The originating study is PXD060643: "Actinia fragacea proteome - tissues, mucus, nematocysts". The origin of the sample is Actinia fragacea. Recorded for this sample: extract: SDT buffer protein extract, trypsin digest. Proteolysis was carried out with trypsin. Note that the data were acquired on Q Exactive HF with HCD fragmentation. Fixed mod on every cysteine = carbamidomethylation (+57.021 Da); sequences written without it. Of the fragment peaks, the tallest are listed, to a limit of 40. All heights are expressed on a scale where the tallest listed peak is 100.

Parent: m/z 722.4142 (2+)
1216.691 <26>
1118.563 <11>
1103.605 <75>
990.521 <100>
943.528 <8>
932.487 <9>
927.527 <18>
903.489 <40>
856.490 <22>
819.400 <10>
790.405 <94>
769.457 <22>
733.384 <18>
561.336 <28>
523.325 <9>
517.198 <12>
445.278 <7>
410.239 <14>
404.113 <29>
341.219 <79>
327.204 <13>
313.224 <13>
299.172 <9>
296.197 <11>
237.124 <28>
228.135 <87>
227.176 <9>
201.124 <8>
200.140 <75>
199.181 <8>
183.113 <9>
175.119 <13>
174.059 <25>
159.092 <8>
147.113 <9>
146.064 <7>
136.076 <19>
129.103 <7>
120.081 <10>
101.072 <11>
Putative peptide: NLLLSLGGDATTLR
Assignment confidence: secure, 99%
Modified residues: none; Monoisotopic mass: 1442.8093 Da; Precursor error: +3.2 ppm; Intensity explained: 68%; Bond coverage: 8 of 13; From protein: EGF and laminin G domain-containing protein-like (LOC116295432, A0A6P8HRT5); Location: 189-202; Specificity: one end was not made by the enzyme
Explained peaks: 175.119 y1; 183.113 internal-LS-H2O; 199.181 internal-LL-CO; 200.140 a2; 201.124 internal-LS; 227.176 internal-LL; 228.135 b2; 313.224 a3; 341.219 b3; 523.325 b5-H2O; 561.336 y5; 733.384 y7; 790.405 y8; 903.489 y9; 990.521 y10; 1103.605 y11; 1216.691 y12